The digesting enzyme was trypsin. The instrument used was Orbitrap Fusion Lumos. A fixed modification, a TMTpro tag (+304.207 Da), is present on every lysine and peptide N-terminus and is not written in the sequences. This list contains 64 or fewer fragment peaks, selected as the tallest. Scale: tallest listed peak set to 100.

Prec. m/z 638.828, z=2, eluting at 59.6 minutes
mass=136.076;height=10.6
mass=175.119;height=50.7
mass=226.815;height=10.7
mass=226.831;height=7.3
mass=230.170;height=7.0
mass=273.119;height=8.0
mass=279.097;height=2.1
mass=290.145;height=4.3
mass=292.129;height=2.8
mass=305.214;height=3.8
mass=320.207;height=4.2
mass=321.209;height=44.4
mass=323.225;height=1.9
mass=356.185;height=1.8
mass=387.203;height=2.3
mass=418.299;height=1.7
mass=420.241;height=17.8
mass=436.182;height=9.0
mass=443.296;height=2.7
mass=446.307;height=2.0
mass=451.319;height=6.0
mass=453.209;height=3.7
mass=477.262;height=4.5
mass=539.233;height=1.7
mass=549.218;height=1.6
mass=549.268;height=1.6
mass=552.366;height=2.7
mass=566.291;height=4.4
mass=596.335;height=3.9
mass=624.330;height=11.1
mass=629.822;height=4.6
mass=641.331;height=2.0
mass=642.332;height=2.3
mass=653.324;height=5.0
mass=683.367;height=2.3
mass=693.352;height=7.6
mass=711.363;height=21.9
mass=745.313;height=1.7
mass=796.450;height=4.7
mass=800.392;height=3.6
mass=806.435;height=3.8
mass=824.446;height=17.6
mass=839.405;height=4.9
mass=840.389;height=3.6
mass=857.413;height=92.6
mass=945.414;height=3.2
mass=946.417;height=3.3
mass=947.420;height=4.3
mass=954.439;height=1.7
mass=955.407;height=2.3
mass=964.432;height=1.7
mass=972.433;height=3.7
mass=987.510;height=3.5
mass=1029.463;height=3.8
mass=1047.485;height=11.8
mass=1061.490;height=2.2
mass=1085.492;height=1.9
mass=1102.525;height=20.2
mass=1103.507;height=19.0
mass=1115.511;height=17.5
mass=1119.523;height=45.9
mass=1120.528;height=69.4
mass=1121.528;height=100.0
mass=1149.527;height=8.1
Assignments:
| m/z | ion |
|---|---|
| 136.076 | immonium Y |
| 175.119 | y1 |
| 273.119 | y2-NH3 |
| 279.097 | int. YD |
| 290.145 | y2 |
| 292.129 | int. GFS |
| 305.214 | tag ion |
| 420.241 | b1 |
| 436.182 | y3-NH3 |
| 453.209 | y3 |
| 477.262 | b2 |
| 549.268 | y4-NH3 |
| 566.291 | y4 |
| 596.335 | a3 |
| 624.330 | b3 |
| 629.822 | parent-H2O 2+ |
| 653.324 | y5 |
| 683.367 | a4 |
| 693.352 | b4-H2O |
| 711.363 | b4 |
| 796.450 | a5 |
| 800.392 | y6 |
| 806.435 | b5-H2O |
| 824.446 | b5 |
| 839.405 | y7-H2O |
| 840.389 | y7-NH3 |
| 857.413 | y7 |
| 987.510 | b6 |
Shortlist:
* DGFSLYDR (prob. 0.99)
Modifications: only the fixed ones | Molecular formula: C51[13C]7H86N12[15N]2O18 | Bond coverage: 7 of 7 | Neutral mass: 1275.641 Da | Order taken from the database: none